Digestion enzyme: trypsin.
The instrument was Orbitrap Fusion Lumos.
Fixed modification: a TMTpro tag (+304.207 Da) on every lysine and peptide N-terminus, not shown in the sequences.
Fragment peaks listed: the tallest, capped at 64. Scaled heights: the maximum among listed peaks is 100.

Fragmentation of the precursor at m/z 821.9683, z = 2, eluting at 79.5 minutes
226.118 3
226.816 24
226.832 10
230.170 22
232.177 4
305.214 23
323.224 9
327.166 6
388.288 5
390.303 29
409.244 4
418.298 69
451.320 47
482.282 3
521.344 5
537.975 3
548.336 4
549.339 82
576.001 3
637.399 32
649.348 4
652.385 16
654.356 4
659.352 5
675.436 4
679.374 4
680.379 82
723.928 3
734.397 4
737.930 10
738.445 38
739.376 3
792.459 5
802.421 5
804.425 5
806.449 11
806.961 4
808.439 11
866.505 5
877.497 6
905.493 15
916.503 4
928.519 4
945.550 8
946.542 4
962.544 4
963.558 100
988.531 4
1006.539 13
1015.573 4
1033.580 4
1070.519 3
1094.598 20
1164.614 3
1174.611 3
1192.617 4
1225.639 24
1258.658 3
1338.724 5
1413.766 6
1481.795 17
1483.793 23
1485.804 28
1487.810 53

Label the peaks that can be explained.
y1 +K (451.320) | y2 +W (637.399) | y3 +T (738.445) | y4 +Q (866.505) | y5 +P (963.558) | y5++ (482.282) | y6 +M (1094.598) | y7 +M (1225.639) | b1 +I (418.298) | b2 +M (549.339) | b3 +M (680.379) | b5 +PQ (905.493) | b6 +T (1006.539) | b7 +W (1192.617) | y5-H2O (945.550) | b6-H2O (988.531) | b7-H2O (1174.611) | a1 (390.303) | a2 (521.344) | a3 (652.385) | a5 (877.497) | int PQ (226.118) | int PQT (327.166) | tag ion (305.214)

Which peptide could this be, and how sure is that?
- IMMPQTWK	99%